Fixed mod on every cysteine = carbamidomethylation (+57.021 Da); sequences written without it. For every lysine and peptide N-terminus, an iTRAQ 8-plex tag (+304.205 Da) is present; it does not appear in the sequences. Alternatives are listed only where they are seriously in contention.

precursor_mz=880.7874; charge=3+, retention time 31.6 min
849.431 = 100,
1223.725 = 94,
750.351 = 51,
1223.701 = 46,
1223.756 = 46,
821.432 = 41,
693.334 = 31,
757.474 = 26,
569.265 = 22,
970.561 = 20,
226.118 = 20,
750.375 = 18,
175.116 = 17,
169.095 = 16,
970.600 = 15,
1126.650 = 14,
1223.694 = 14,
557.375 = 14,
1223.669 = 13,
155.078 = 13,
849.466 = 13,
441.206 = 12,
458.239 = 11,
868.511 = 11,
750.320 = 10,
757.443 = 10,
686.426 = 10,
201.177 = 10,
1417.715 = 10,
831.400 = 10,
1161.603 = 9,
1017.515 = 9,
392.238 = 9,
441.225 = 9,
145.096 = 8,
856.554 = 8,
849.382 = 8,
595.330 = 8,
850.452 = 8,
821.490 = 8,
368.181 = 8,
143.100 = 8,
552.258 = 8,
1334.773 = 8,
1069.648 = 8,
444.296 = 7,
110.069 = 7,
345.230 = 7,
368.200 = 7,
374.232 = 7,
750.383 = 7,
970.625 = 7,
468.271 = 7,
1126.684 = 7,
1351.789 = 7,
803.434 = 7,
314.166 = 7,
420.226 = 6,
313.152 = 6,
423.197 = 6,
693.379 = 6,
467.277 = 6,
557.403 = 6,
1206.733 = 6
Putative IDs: {"SEGDGVPAGSQQPGVNVAELVVAR": "secure, 99%"}
Formula: C105[13C]7H186N33[15N]O39
Bond coverage: 16 of 23
Protein's organism: Arachis hypogaea
Neutral mass: 2639.340 Da
Fragment matches: {"175.116": "y1", "226.118": "int PAG", "313.152": "int PAGS", "345.230": "y3", "392.238": "b1", "441.206": "int SQQP", "444.296": "y4", "557.375": "y5", "569.265": "int PAGSQQ", "686.426": "y6", "693.334": "b4", "750.351": "b5", "750.383": "y23^3", "757.443": "y7", "803.434": "y16-18^2", "821.432": "a6", "831.400": "b6-18", "849.431": "b6", "970.561": "y9", "1017.515": "b8", "1069.648": "y10", "1126.650": "y11", "1223.701": "y12", "1351.789": "y13"}

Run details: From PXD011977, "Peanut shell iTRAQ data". The sample was obtained from Arachis hypogaea. Recorded for this sample: run type: fraction series; material: shell; extract: high-pH reversed-phase peptide fraction; itraq channels: mixed treatment conditions. The proteins underwent trypsin digestion. Analysis was carried out on TripleTOF 5600.